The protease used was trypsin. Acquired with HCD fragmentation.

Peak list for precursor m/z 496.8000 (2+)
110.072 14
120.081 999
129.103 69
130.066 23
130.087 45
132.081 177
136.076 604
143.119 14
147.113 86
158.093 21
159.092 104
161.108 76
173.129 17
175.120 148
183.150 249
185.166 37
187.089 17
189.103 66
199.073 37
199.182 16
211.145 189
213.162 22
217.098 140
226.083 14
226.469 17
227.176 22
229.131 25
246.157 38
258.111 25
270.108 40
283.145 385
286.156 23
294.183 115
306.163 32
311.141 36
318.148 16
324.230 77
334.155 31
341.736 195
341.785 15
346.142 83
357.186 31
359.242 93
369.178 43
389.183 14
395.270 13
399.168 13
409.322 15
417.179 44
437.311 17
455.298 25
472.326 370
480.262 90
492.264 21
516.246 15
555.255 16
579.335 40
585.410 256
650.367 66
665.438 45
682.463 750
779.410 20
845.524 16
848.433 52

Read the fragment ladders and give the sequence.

Precursor neutral mass is 991.585 Da (m/z 496.8000, charge state 2+).

Series: y; read from: C-terminus; start: water plus a proton (19.018):
y1 175.120: +156.102 = R
y2 246.157: +71.037 = A
y3 359.242: +113.085 = L/I
y4 472.326: +113.084 = L/I
y5 585.410: +113.084 = L/I
y6 682.463: +97.053 = P
y7 845.524: +163.061 = Y
Mass difference, last y ion to MH+: 147.07 = F

Peptide: FYPLLLAR | calculated mass: 991.585 Da. The mass differences alone cannot distinguish L from I.

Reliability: very strong
Fragment ions:
mz,ion
175.120,y1
246.157,y2
359.242,y3
472.326,y4
585.410,y5
682.463,y6
341.736,y6^2
845.524,y7
311.141,b2
158.093,y1-NH3
229.131,y2-NH3
455.298,y4-NH3
665.438,y6-NH3
283.145,a2
183.150,int. PL-CO
199.182,int. LL-CO
211.145,int. PL
227.176,int. LL
324.230,int. PLL
437.311,int. PLLL
120.081,immonium F
136.076,immonium Y